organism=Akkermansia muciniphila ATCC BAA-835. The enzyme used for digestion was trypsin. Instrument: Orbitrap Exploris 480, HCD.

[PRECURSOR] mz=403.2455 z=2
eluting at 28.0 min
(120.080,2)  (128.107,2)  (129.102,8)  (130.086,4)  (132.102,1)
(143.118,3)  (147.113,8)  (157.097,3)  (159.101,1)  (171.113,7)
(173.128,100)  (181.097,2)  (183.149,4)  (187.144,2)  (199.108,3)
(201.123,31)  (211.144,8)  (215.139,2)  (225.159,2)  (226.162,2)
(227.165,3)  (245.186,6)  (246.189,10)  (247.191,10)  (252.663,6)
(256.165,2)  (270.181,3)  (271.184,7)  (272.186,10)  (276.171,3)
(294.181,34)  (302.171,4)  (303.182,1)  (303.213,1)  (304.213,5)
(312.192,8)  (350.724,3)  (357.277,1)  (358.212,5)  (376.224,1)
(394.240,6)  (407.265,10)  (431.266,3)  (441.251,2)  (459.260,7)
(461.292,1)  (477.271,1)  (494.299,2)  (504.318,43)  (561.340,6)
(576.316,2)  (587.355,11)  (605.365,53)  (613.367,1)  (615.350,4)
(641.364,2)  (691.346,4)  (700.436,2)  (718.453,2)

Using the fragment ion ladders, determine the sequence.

The precursor sits at m/z 403.2455 with charge 2+, so the neutral mass is 804.476 Da.

Reading the y ions from the C-terminus, with water plus a proton (19.018) as the start:
y1 147.113: +128.095 = K
y2 294.181: +147.068 = F
y3 407.265: +113.084 = L/I
y4 504.318: +97.053 = P
y5 605.365: +101.047 = T
y6 718.453: +113.088 = L/I
Difference between MH+ and the last y ion: 87.03 = S

Starting from a proton (1.007), the b series reads from the N-terminus:
b2 201.123: +200.116 = tentatively L/I + S, or T + V, order unknown
b3 302.171: +101.048 = T

The peptide comes out as SLTPLFK, calculated mass 804.475 Da. Caveat: nothing in these steps tells L from I.

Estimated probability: 0.99
Interpreted peaks:
147.113: y1
294.181: y2
407.265: y3
504.318: y4
252.663: y4++
605.365: y5
718.453: y6
201.123: b2
302.171: b3
129.102: y1-H2O
130.086: y1-NH3
276.171: y2-H2O
587.355: y5-H2O
700.436: y6-H2O
350.724: y6-H2O++
494.299: b5-H2O
641.364: b6-H2O
173.128: a2
394.240: precursor-H2O++
171.113: int TP-CO
181.097: int TP-H2O
183.149: int PL-CO
187.144: int LT-CO
199.108: int TP
211.144: int PL
215.139: int LT
312.192: int LTP
358.212: int PLF
459.260: int TPLF
120.080: F immonium